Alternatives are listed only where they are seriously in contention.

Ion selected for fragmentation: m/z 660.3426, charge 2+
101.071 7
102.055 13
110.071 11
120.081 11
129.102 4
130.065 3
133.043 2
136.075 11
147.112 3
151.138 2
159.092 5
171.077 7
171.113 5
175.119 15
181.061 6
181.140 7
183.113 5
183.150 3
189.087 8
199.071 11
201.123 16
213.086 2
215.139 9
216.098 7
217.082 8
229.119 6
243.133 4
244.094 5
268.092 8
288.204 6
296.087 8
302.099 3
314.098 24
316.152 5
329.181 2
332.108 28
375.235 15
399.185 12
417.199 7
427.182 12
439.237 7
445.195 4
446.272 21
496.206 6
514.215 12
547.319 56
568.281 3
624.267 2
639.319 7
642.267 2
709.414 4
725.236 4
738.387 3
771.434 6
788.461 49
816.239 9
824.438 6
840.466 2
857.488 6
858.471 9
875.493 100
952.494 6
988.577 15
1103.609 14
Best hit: ESDLSQLTASIR
How sure: high
Lower-ranked matches: -
Modifications: none; Monoisotopic mass: 1318.6729 Da; Precursor mass error: -1.7 ppm; Explained intensity: 73%; Protein: Filamin-C (FLNC, Q14315); Location: 1971-1982; Protein's organism: Homo sapiens; Neutral mass: 1318.671 Da; Order not shown by the fragments: E1-S2, Q6-L7
Peak labels: [(175.119, "y1"), (288.204, "y2"), (375.235, "y3"), (446.272, "y4"), (547.319, "y5"), (788.461, "y7"), (875.493, "y8"), (988.577, "y9"), (1103.609, "y10"), (217.082, "b2"), (332.108, "b3"), (445.195, "b4"), (771.434, "y7-NH3"), (857.488, "y8-H2O"), (858.471, "y8-NH3"), (199.071, "b2-H2O"), (314.098, "b3-H2O"), (427.182, "b4-H2O"), (514.215, "b5-H2O"), (642.267, "b6-H2O"), (102.055, "a1"), (189.087, "a2"), (417.199, "a4"), (183.113, "internal LS-H2O"), (201.123, "internal LS"), (215.139, "internal LT"), (216.098, "internal SQ"), (229.119, "internal DL"), (316.152, "internal SDL"), (329.181, "internal LSQ"), (101.071, "immonium Q")]

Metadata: Source organism: Homo sapiens. Recorded for this sample: strain: HCA2-hTert; material: primary fibroblasts; genotype: wild type; treatment: heavy SILAC labeling (13C6 Arg, 13C6 Lys); time: 4 days of labeling; medium: SILAC MEM with 15% dialyzed FBS; setting: confluent quiescent culture; fraction: 3. Fragmented by HCD.